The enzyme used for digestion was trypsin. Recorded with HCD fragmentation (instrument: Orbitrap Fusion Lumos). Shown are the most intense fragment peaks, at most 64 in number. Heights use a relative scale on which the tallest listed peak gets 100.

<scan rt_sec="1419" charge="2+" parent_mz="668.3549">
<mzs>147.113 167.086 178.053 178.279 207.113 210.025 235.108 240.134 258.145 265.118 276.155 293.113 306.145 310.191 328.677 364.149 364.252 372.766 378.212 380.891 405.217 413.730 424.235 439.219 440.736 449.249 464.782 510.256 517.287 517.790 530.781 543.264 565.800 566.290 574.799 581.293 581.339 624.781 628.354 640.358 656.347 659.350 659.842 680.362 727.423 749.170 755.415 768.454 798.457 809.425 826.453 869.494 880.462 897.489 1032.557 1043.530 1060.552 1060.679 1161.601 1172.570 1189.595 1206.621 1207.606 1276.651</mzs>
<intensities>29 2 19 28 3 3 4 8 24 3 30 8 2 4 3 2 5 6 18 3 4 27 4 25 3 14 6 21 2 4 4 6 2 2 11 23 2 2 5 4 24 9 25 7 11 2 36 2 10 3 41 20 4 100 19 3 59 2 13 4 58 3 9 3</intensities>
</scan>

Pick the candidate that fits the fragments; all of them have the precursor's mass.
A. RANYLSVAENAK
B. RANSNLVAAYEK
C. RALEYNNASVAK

Option: B; peptide: RANSNLVAAYEK.

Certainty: 99%
Peak identities: 147.113 -> y1+ | 276.155 -> y2+ | 439.219 -> y3+ | 510.256 -> y4+ | 581.293 -> y5+ | 680.362 -> y6+ | 543.264 -> b5+ | 656.347 -> b6+ | 328.677 -> b6++ | 755.415 -> b7+ | 378.212 -> b7++ | 826.453 -> b8+ | 413.730 -> b8++ | 897.489 -> b9+ | 449.249 -> b9++ | 1060.552 -> b10+ | 530.781 -> b10++ | 1189.595 -> b11+ | 258.145 -> y2-H2O+ | 1161.601 -> y11-H2O+ | 809.425 -> b8-NH3+ | 405.217 -> b8-NH3++ | 880.462 -> b9-NH3+ | 440.736 -> b9-NH3++ | 1043.530 -> b10-NH3+ | 1172.570 -> b11-NH3+ | 628.354 -> a6+ | 727.423 -> a7+ | 798.457 -> a8+ | 869.494 -> a9+ | 1032.557 -> a10+ | 659.350 -> precursor-H2O++ | 659.842 -> precursor-NH3++ | 207.113 -> int(AY-CO) | 235.108 -> int(AY) | 265.118 -> int(YE-CO) | 293.113 -> int(YE) | 306.145 -> int(AAY) | 364.149 -> int(AYE)